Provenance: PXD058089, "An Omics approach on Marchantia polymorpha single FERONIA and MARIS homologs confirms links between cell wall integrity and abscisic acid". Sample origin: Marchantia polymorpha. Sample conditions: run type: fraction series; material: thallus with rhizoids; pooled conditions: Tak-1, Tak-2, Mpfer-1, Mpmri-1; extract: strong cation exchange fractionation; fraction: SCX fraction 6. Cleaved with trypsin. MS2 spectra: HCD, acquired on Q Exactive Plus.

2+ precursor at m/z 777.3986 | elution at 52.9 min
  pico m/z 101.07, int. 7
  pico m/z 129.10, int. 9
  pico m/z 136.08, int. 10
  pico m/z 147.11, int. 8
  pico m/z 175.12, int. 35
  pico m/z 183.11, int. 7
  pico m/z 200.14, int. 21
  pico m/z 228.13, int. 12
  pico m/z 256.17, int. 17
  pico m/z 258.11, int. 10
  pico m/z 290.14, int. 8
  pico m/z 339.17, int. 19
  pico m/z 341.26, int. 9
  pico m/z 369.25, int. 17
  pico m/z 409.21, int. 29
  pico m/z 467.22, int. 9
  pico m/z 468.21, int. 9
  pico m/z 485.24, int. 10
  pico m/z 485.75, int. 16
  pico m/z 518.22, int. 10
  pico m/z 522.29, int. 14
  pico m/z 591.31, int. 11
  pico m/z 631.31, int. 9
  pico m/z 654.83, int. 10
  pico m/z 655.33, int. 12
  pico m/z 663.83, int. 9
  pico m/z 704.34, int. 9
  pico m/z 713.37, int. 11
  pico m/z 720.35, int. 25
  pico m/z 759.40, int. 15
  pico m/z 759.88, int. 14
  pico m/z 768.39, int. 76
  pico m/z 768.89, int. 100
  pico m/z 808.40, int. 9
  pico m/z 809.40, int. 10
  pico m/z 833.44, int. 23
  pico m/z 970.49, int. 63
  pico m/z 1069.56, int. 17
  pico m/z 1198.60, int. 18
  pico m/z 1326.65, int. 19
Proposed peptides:
* QVQEVHLETSLDR: confident, 99%
Calculated monoisotopic mass: 1552.7845 Da
Mass error: -1.2 ppm
Protein match: S1 motif domain-containing protein (Mp_6g19820, A0AAF6BTY2)
Species: Marchantia polymorpha
Annotation:
768.89,precursor-17(2+)
768.39,precursor-18(2+)
970.49,y8
175.12,y1
409.21,b7-17(2+)
720.35,y6
833.44,y7
200.14,a2
1326.65,y11
339.17,b3-17
1198.60,y10
1069.56,y9
485.75,y8(2+)
228.13,b2
655.33,y11-17(2+)
591.31,y5
713.37,y12(2+)
654.83,y11-18(2+)
258.11,internal-QE
485.24,b4
663.83,y11(2+)
467.22,b4-18
468.21,b4-17
704.34,b6-17
290.14,y2
101.07,a1